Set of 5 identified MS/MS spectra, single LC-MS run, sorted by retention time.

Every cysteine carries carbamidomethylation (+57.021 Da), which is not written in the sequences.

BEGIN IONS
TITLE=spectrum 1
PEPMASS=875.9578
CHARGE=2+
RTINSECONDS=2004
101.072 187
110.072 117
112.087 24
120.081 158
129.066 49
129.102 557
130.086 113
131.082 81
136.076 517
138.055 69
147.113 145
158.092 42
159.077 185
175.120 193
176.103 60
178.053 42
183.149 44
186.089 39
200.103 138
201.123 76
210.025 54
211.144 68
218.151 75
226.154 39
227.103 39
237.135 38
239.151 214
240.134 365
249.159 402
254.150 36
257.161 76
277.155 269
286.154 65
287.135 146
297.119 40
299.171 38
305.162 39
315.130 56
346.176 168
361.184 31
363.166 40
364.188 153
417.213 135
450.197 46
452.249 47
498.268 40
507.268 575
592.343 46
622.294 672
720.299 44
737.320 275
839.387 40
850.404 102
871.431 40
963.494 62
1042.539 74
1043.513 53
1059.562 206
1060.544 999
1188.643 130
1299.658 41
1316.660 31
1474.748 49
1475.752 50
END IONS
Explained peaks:
mz,ion
1060.544,y9
622.294,y5
507.268,y4
136.076,immonium Y
249.159,a2
737.320,y6
277.155,b2
175.120,y1
101.072,immonium Q
159.077,internal SA
346.176,b3-H2O
120.081,immonium F
364.188,b3
287.135,internal SAQ
200.103,internal AQ
417.213,b4-H2O
1188.643,y10
850.404,y7
131.082,internal SA-CO
201.123,internal LS
257.161,internal QK
1042.539,y9-H2O
211.144,internal PL
963.494,y8
1043.513,y9-NH3
1475.752,y13 M+1
1474.748,y13
183.149,internal PL-CO
720.299,y6-NH3
158.092,y1-NH3
1299.658,y11-NH3
305.162,y2-NH3
226.154,internal KP
186.089,internal GQ
112.087,immonium R-NH3
Suggested sequence: YLSAQKPLLN[Deamidated]DGQFR
Confidence in the match: 99%
Alternatives: -
Cleavages seen: 10 of 14
Residues whose order the peaks leave open: Y1-L2, A4-Q5, G12-F14

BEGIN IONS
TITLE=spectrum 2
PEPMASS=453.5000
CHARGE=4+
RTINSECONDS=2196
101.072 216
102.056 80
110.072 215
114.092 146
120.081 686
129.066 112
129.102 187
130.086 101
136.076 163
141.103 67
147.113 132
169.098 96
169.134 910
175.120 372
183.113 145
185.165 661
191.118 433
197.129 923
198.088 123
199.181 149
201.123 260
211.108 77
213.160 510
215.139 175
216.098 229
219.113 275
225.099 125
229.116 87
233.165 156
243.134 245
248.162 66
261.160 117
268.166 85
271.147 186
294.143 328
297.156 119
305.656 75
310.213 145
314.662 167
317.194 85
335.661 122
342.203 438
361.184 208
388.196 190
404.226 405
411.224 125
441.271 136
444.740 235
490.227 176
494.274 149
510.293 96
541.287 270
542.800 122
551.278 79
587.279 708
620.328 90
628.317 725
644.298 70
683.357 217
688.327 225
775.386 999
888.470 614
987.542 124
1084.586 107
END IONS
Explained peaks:
mz,ion
775.386,y7
197.129,internal PV
169.134,internal PV-CO
628.317,y6
120.081,immonium F
185.165,a2
888.470,y8
213.160,b2
342.203,b3
404.226,y4
175.120,y1
541.287,y5
243.134,internal LE
444.740,y8^2+
216.098,internal SQ
101.072,immonium Q
110.072,immonium H
388.196,y7^2+
271.147,y5^2+
215.139,internal LE-CO
314.662,y6^2+
233.165,internal IF-CO
494.274,y9^2+
310.213,internal PVI
441.271,b4
225.099,internal SH
987.542,y9
198.088,internal SQ-H2O
542.800,y10^2+
297.156,internal QAP
261.160,internal IF
1084.586,y10
169.098,internal AP
510.293,b5-H2O
317.194,y3
268.166,internal APV
102.056,immonium E
305.656,y6-H2O^2+
141.103,internal AP-CO
Suggested sequence: VLEVSQAPVIFSHSAAR
Confidence in the match: 99%
Alternatives: -
Cleavages seen: 12 of 16
Residues whose order the peaks leave open: V1-L2, S5-A7

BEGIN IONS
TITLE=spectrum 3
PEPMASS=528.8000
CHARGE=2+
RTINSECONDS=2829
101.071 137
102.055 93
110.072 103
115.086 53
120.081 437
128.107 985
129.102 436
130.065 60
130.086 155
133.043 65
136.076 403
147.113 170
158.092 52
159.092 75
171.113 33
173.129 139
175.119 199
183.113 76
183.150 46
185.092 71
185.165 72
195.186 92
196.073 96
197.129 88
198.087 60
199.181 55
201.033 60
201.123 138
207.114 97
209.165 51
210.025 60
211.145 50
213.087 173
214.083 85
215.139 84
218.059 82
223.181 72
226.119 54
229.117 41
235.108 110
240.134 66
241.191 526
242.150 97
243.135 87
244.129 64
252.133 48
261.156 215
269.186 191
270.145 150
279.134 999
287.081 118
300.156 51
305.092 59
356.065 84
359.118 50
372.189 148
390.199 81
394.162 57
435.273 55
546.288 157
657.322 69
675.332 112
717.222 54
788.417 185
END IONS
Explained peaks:
mz,ion
128.107,a1
241.191,a2
129.102,y1-H2O
261.156,y2
269.186,b2
788.417,y7
147.113,y1
546.288,y5
130.086,y1-NH3
372.189,y3-H2O
675.332,y6
102.055,immonium E
390.199,y3
657.322,y6-H2O
244.129,y2-NH3
300.156,internal LEG
Suggested sequence: [Acetyl]-LLLEGVENK
Confidence in the match: 99%
Alternatives: -
Cleavages seen: 6 of 8
Residues whose order the peaks leave open: L1-L2, G5-V6

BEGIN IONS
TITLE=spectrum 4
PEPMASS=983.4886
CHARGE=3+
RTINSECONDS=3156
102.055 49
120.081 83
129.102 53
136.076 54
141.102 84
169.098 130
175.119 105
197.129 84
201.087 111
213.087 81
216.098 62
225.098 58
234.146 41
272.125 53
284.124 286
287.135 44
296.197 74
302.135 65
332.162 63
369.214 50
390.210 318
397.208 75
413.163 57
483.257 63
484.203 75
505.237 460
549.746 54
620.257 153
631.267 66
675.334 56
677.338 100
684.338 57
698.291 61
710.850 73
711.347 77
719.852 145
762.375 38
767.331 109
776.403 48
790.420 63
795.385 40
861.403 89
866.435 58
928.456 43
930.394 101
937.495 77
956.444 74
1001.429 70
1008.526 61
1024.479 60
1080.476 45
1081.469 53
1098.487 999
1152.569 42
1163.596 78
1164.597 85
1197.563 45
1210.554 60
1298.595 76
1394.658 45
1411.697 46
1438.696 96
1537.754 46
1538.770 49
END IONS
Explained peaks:
mz,ion
1098.487,y9
505.237,y4
390.210,y3
284.124,b3-H2O
620.257,y5
719.852,b14^2+
169.098,internal PA
201.087,internal AE
767.331,y6
175.119,y1
930.394,y7
1438.696,b14
141.102,internal PA-CO
197.129,internal PV
120.081,immonium F
213.087,b2-H2O
711.347,b14-NH3^2+
1298.595,y11
484.203,b5-H2O
956.444,b9
710.850,b14-H2O^2+
1001.429,y8
631.267,b6-H2O
302.135,b3
483.257,internal PVTNA
332.162,internal PAY
216.098,internal TN
684.338,b13^2+
413.163,b4-H2O
675.334,b13-H2O^2+
549.746,y9^2+
136.076,immonium Y
1081.469,y9-NH3
272.125,internal AEA
369.214,internal TVPA
102.055,a1
1538.770,b15 M+1
1537.754,b15
1411.697,y12
1394.658,y12-NH3
1197.563,y10
1080.476,y9-H2O
287.135,internal TNA
928.456,a9
1152.569,b11
762.375,b7
Suggested sequence: ETAEAFLGHPVTNAVITVPAYFN[Deamidated]DSQR
Confidence in the match: 99%
Alternatives: -
Cleavages seen: 17 of 26
Residues whose order the peaks leave open: E1-A3, E4-L7, G8-H9, P10-V11, T12-N13, S25-Q26

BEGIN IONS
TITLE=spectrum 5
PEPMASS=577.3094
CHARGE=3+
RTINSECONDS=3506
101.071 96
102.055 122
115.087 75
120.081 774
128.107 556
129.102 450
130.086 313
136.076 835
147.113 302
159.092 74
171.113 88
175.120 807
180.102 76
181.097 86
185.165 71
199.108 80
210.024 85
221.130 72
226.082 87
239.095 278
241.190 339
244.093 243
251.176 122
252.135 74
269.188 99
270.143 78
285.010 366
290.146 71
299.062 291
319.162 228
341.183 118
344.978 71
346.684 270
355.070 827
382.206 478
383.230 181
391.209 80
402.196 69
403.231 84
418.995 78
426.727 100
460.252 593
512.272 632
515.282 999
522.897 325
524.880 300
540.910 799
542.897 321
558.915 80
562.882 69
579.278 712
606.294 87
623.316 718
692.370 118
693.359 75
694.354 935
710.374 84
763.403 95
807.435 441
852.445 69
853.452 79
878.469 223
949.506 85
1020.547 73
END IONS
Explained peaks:
mz,ion
694.354,y6
136.076,immonium Y
175.120,y1
623.316,y5
512.272,b4
460.252,y4
128.107,a1
807.435,y7
241.190,a2
244.093,internal NE
878.469,y8
383.230,b3
102.055,immonium E
251.176,b2-H2O
341.183,internal PTAA
692.370,b6-H2O
269.188,b2
763.403,b7-H2O
171.113,internal GL
606.294,y5-NH3
226.082,internal NE-H2O
181.097,internal PT-H2O
949.506,y9
710.374,b6
403.231,y3
199.108,internal PT
270.143,internal PTA
252.135,internal PTA-H2O
1020.547,y10
290.146,y2
852.445,b8
Suggested sequence: [Acetyl]-IINEPTAAAIAYGLDR
Confidence in the match: 99%
Alternatives: -
Cleavages seen: 13 of 15
Residues whose order the peaks leave open: I1-I2, P5-T6

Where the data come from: Taxonomy: Homo sapiens. Recorded for this sample: material: ejaculated spermatozoa. The proteins were cleaved with trypsin. The technique used to fragment the peptides was HCD.